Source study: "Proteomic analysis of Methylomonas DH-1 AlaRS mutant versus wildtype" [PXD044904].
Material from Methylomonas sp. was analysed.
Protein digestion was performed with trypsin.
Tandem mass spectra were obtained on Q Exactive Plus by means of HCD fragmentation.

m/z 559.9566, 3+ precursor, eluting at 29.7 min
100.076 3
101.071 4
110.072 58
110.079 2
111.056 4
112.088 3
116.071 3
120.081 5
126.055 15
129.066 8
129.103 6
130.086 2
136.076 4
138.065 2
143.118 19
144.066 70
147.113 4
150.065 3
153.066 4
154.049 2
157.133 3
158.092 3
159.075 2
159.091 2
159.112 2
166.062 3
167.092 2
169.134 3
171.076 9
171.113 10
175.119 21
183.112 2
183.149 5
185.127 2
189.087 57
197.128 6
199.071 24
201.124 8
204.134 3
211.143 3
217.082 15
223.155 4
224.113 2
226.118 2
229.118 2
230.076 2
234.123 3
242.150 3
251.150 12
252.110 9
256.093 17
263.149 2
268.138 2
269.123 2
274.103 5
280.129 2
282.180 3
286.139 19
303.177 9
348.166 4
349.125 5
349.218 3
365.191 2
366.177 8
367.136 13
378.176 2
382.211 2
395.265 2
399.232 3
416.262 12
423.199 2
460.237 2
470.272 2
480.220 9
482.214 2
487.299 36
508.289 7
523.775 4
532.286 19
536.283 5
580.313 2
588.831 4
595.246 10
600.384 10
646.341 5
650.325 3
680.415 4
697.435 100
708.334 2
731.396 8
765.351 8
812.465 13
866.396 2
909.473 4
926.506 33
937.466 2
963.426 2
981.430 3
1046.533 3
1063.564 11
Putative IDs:
1. DTGIDLHNDPLALQR - 99%
Matched intensity: 73% | Backbone bonds with an ion: 13 of 14 | Observed mass: 1676.848 Da
Fragment annotation:
101.071,immonium Q
110.072,immonium H
112.088,immonium R-NH3
143.118,int GI-CO
157.133,int LA-CO
158.092,y1-NH3
159.075,int TG
171.113,int GI
175.119,y1
183.149,int PL-CO
185.127,int LA
189.087,a2
199.071,b2-H2O
201.124,int ID-CO
211.143,int PL
217.082,b2
223.155,int LH-CO
224.113,int HN-CO
229.118,int ID
230.076,int ND
242.150,int LQ
251.150,int LH
252.110,int HN
256.093,b3-H2O
274.103,b3
282.180,int PLA
286.139,int GID
303.177,y2
349.218,y6 2+
365.191,int LHN
366.177,int DLH
367.136,int HND
395.265,int PLAL
399.232,y3-NH3
416.262,y3
470.272,y4-NH3
480.220,int DLHN
482.214,b9-H2O 2+
487.299,y4
523.775,y9-NH3 2+
532.286,y9 2+
580.313,y10-NH3 2+
588.831,y10 2+
600.384,y5
646.341,y11 2+
680.415,y6-NH3
697.435,y6
731.396,y13 2+
812.465,y7
866.396,b8
909.473,y8-NH3
926.506,y8
981.430,b9
1046.533,y9-NH3
1063.564,y9